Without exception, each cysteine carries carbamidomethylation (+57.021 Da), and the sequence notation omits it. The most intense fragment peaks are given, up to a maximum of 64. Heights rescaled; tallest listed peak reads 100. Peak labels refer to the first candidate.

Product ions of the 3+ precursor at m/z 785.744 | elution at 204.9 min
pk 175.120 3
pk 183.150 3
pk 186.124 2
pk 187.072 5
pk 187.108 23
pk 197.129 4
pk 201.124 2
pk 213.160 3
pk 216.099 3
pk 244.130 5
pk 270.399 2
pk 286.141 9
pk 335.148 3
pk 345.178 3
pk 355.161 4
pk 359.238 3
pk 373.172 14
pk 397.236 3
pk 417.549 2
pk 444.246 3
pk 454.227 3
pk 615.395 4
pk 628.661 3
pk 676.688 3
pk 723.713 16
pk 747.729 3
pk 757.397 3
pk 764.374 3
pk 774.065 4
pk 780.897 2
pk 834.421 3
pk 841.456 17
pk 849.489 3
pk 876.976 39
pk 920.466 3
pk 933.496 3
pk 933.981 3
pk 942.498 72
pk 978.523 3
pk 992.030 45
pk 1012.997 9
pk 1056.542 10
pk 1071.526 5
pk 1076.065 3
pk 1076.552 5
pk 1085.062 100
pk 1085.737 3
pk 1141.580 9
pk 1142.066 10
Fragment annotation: 175.120: y1 | 359.238: y3 | 615.395: y5 | 849.489: y7 | 841.456: y14++ | 876.976: y15++ | 942.498: y16++ | 992.030: y17++ | 1056.542: y18++ | 1085.062: y19++ | 723.713: y19+++ | 187.108: b2 | 244.130: b3 | 373.172: b4 | 933.496: y16-H2O++ | 933.981: y16-NH3++ | 1076.065: y19-H2O++ | 1076.552: y19-NH3++ | 355.161: b4-H2O | 454.227: b5-H2O | 345.178: a4 | 187.072: int. GE | 286.141: int. VGE
Best match: SVGEVMAIGRTFEESFQKALR [99%]
PTMs: none; Molecular formula: C103H167N29O32S; Calculated mass: 2354.2053 Da; Explained intensity: 81%; Bonds covered: 10 of 20; Residues whose order the peaks leave open: S1-V2, I8-E14, S15-F16, Q17-K18, A19-L20

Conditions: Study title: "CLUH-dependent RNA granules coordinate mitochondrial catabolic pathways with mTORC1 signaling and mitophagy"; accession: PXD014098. organism=Mus musculus. Conditions of this sample: material: primary hepatocytes; genotype: liver-specific Cluh knockout. The protein sample was treated with trypsin for digestion. The mass spectrometer used was Q Exactive, with HCD as the fragmentation method.